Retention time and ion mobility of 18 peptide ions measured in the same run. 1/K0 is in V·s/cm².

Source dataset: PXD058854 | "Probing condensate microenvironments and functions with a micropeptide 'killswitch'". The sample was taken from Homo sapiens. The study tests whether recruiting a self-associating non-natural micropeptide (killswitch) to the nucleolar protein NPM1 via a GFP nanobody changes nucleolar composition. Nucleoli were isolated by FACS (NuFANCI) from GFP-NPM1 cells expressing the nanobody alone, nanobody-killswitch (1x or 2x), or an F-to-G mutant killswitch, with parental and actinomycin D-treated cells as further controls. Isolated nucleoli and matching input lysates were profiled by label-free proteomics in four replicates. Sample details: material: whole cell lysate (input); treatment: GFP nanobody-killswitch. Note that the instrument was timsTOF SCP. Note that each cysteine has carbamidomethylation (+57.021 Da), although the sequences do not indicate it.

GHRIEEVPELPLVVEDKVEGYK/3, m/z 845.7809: 41.2 min, 1/K0 1.072
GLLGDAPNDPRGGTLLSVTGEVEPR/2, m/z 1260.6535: 44.1 min, 1/K0 1.324
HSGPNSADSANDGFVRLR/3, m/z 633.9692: 22.6 min, 1/K0 0.928
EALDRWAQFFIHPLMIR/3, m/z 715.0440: 59.6 min, 1/K0 0.941
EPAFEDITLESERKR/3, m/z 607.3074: 30.0 min, 1/K0 0.852
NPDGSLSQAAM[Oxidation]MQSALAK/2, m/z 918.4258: 32.8 min, 1/K0 1.124
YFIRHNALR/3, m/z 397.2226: 16.7 min, 1/K0 0.722
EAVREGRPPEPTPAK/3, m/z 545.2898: 12.9 min, 1/K0 0.842
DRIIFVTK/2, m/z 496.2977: 26.7 min, 1/K0 0.815
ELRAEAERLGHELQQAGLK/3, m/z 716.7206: 36.6 min, 1/K0 0.988
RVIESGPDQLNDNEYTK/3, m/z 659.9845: 22.2 min, 1/K0 0.874
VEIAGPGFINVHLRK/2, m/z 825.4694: 36.6 min, 1/K0 1.123
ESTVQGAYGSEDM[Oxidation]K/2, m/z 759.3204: 18.0 min, 1/K0 1.008
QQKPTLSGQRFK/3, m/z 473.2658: 14.0 min, 1/K0 0.824
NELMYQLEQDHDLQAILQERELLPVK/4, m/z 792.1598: 54.3 min, 1/K0 0.993
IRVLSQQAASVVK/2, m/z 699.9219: 25.4 min, 1/K0 1.000
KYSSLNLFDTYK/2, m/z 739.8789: 36.8 min, 1/K0 1.039
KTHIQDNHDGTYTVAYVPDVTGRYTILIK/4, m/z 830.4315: 40.8 min, 1/K0 1.069